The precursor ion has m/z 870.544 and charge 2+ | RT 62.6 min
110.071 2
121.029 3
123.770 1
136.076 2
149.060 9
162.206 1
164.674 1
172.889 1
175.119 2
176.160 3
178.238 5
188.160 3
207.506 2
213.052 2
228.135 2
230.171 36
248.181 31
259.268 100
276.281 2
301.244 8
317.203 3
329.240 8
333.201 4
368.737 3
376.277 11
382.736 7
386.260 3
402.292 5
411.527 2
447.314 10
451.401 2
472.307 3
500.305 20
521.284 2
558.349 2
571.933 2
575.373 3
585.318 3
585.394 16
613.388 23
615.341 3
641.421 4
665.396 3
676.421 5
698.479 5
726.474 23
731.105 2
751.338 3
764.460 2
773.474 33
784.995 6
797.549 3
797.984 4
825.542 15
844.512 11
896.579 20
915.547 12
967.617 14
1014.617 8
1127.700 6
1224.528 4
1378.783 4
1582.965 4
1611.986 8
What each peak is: 376.277 [y1], 447.314 [y2], 575.373 [y3], 676.421 [y4], 773.474 [y5], 844.512 [y6], 915.547 [y7], 1014.617 [y8], 1127.700 [y9], 329.240 [b1], 386.260 [b2], 500.305 [b3], 613.388 [b4], 726.474 [b5], 825.542 [b6], 896.579 [b7], 967.617 [b8], 558.349 [y3-17], 301.244 [a1], 472.307 [a3], 585.394 [a4], 698.479 [a5], 797.549 [a6], 228.135 [int NI], 230.171 [whole tag]
Top candidate: (+229.16)-VGNIIVAAPTQAK(+229.16)
Certainty: 0.99
Not ruled out: none
Mods: a TMT 6/10/11-plex tag on the N-terminus and a TMT 6/10/11-plex tag on K13
Molecular formula: C73[13C]8H140N18[15N]2O21
Theoretical neutral mass: 1739.0711 Da
Bond coverage: 12 of 12
Taxon: Bacillus subtilis
Order not shown by the fragments: none

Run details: The sample was sourced from Bacillus subtilis PY79. Sample details: strain: PY79; material: mature spores; extract: high pH reversed-phase peptide fraction; fraction: 7. The proteins were cleaved with trypsin. Tandem mass spectra were obtained on Orbitrap Fusion.